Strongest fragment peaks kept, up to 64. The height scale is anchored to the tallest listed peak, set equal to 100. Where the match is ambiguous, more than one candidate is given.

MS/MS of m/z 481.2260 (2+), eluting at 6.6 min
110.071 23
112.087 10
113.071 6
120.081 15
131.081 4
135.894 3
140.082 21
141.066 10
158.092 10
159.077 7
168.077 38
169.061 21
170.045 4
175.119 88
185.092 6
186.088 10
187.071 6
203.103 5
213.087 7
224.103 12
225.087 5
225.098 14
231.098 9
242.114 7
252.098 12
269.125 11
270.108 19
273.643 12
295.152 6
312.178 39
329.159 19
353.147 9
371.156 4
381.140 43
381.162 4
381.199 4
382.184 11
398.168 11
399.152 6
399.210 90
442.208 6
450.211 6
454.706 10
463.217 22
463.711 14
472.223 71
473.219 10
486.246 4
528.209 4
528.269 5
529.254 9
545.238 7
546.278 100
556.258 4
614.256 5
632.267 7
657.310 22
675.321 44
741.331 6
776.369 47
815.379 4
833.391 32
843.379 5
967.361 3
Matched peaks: 175.119 (y1); 312.178 (y2); 399.210 (y3); 546.278 (y4); 273.643 (y4²⁺); 675.321 (y5); 776.369 (y6); 833.391 (y7); 186.088 (b2); 295.152 (y2-NH3); 381.199 (y3-H2O); 382.184 (y3-NH3); 528.269 (y4-H2O); 529.254 (y4-NH3); 657.310 (y5-H2O); 329.159 (y5-H2O²⁺); 815.379 (y7-H2O); 168.077 (b2-H2O); 169.061 (b2-NH3); 269.125 (b3-H2O); 270.108 (b3-NH3); 398.168 (b4-H2O); 399.152 (b4-NH3); 545.238 (b5-H2O); 632.267 (b6-H2O); 158.092 (a2); 472.223 (parent-H2O²⁺); 131.081 (GT-CO internal); 141.066 (GT-H2O internal); 159.077 (GT internal); 203.103 (TE-CO internal); 213.087 (TE-H2O internal); 225.098 (SH internal); 231.098 (TE internal); 110.071 (imm. H); 112.087 (imm. R-NH3); 120.081 (imm. F)
Best candidate: QGTEFSHR
ID confidence: high, 99%
Alternative assignments: n/a
Modifications: none
Monoisotopic mass: 960.4413 Da
Matched intensity: 78%
Bond coverage: 7 of 7
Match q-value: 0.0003
Termini: one end was not made by the enzyme
Residues whose order the peaks leave open: none

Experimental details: The protease here was trypsin. For these measurements the instrument was Q Exactive.